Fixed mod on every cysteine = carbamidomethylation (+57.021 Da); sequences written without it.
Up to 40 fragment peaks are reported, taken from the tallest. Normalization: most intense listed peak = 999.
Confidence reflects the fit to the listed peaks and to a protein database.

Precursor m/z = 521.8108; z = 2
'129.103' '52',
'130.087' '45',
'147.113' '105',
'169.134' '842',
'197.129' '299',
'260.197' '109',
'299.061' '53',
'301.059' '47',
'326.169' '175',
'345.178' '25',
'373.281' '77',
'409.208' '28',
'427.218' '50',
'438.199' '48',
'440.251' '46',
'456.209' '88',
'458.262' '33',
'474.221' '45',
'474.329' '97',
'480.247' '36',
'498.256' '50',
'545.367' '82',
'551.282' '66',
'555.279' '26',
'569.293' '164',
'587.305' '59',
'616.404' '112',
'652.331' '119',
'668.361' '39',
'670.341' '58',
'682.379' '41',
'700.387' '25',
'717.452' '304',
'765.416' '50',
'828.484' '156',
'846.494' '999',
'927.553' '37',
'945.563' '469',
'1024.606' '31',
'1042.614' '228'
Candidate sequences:
* PVETAATLLK - 0.99
Elemental formula: C47H83N11O15
Theoretical neutral mass: 1041.6070 Da
Precursor mass error: +0.0 ppm
Share of listed intensity explained: 89%
Backbone bonds with an ion: 9 of 9
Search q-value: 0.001
Observed mass: 1041.607 Da
What each peak is:
147.11 → y1 +K
260.20 → y2 +L
373.28 → y3 +L
474.33 → y4 +T
545.37 → y5 +A
616.40 → y6 +A
717.45 → y7 +T
846.49 → y8 +E
945.56 → y9 +V
197.13 → b2 +PV
326.17 → b3 +E
427.22 → b4 +T
498.26 → b5 +A
569.29 → b6 +A
670.34 → b7 +T
129.10 → y1-H2O
130.09 → y1-NH3
828.48 → y8-H2O
927.55 → y9-H2O
409.21 → b4-H2O
480.25 → b5-H2O
551.28 → b6-H2O
652.33 → b7-H2O
765.42 → b8-H2O
169.13 → a2
1042.61 → precursor
345.18 → int. TAAT

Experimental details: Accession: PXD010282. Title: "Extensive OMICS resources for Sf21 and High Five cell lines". The study's record names Spodoptera frugiperda and Trichoplusia ni. Recorded for this sample: strain: High Five; material: cells; extract: tryptic peptides, high pH reversed-phase prefractionated; method: MaxQuant Andromeda peak list, HCD FTMS. Enzyme: trypsin. Fragment m/z values are singly charged equivalents where a charge could be assigned, and as recorded otherwise.